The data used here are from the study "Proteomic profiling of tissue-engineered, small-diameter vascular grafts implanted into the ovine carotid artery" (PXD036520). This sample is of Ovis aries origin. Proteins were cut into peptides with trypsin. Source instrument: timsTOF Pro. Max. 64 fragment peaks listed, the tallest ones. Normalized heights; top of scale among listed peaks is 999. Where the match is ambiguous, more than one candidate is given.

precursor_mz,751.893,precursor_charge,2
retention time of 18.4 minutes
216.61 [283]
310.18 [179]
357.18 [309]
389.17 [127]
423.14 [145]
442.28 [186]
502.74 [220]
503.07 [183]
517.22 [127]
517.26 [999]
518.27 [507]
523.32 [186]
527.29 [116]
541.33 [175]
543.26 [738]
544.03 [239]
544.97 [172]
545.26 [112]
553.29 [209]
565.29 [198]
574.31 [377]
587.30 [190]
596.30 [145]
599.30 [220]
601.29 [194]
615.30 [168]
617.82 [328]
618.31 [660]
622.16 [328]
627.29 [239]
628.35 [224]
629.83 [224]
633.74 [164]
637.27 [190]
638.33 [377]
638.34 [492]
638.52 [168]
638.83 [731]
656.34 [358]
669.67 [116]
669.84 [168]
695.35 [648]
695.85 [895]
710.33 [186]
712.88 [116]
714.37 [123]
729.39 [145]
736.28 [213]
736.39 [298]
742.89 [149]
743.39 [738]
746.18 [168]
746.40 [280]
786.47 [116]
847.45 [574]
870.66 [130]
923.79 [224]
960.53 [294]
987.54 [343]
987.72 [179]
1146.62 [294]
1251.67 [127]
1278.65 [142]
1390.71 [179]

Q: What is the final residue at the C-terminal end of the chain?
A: That is lysine (K).

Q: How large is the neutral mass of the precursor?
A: The expression (m/z − 1.00728) × 2 evaluates to 1501.771 Da.

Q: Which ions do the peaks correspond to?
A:
y5	517.26
y6	618.31
y7	746.40
y8	847.45
y9	960.53
y10	1146.62
y11++	638.33
y12++	695.35
b3	357.18
b4	543.26
b5	656.34
y6-NH3	601.29
y7-NH3	729.39
y10-NH3++	565.29
y11-NH3++	629.83
b12-H2O++	669.84
parent-H2O++	742.89
parent-NH3++	743.39
y12++ isotope	695.85

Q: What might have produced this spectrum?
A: INEWLTKTPEGSK - 99%

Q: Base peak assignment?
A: The annotation at m/z 517.26 is y5, which stands for the last 5 residues (PEGSK), charge 1+.

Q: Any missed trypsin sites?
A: The missed-cleavage count is 1, with no cut after K7.

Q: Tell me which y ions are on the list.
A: y5, y6, y7, y8, y9, y10, y11 and y12.

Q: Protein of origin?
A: Caldesmon 1 (CALD1, A0AC11AMB6), residues 736 to 748 (other genes whose proteins hold it: 1).